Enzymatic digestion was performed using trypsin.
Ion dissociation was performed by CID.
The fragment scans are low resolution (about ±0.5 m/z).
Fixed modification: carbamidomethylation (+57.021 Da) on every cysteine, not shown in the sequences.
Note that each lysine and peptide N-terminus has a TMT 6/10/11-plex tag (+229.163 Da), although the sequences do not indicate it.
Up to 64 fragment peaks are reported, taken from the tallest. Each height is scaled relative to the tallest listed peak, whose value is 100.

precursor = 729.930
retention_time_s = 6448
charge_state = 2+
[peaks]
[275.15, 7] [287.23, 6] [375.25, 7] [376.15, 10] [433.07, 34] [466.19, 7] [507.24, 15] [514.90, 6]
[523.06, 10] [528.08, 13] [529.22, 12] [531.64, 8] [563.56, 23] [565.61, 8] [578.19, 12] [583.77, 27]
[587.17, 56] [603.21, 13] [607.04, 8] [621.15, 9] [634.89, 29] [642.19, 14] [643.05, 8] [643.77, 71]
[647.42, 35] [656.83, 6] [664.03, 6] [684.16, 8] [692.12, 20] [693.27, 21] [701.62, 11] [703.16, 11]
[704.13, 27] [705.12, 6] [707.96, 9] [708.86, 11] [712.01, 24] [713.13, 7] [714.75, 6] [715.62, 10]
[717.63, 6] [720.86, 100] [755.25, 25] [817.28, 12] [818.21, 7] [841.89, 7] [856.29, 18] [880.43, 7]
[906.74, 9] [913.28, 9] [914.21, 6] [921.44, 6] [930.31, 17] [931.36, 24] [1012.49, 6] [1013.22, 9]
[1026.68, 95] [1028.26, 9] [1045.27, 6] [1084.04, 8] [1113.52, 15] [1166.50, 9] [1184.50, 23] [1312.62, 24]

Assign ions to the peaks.
720.86	precursor-H2O 2+
433.07	y4
704.13	y7
755.25	b4
1312.62	b10
1184.50	b9
856.29	b5
930.31	y9
1113.52	b8
642.19	b3
603.21	y6
528.08	y5-H2O
817.28	y8
913.28	y9-NH3 or b6
1166.50	b9-H2O
275.15	y2
818.21	y8 13C
705.12	y7 13C

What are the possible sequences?
- WLLLTGISAQQ | 0.99